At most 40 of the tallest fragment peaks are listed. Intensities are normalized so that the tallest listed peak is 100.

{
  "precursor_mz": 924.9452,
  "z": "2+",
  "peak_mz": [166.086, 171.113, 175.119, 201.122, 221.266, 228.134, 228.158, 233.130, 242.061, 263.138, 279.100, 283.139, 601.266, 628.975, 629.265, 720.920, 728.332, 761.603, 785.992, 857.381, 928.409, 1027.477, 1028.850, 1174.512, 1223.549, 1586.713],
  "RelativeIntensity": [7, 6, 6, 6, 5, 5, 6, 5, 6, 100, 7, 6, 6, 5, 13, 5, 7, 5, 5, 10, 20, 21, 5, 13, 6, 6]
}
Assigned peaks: 166.086 -> y1; 171.113 -> int(AV); 263.138 -> y2; 601.266 -> a6; 629.265 -> b6; 728.332 -> b7; 857.381 -> b8; 928.409 -> b9; 1027.477 -> b10; 1174.512 -> b11
Interpretation: AFSDAHVEAVM(+15.99)ILGEPF, 0.99
Chemical formula: C84H125N19O26S; Theoretical neutral mass: 1847.8764 Da; Bond coverage: 8 of 16; Protein match: Atypical kinase COQ8B, mitochondrial (COQ8B, Q96D53); Protein positions: 433-449; Species: Homo sapiens; Observed mass: 1847.876 Da; Termini: one end was not made by the enzyme

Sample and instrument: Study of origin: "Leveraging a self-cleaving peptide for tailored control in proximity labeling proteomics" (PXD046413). Source species: Homo sapiens. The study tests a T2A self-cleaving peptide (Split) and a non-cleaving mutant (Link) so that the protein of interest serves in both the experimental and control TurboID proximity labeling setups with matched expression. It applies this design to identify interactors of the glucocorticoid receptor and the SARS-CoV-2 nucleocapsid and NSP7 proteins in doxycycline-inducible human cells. The sample: material: cells; extract: streptavidin pull-down of biotinylated proteins. The protease used was trypsin. Spectra were acquired on Q Exactive HF. Multiply charged fragments may be listed at their singly charged m/z, since the data were charge-deconvoluted.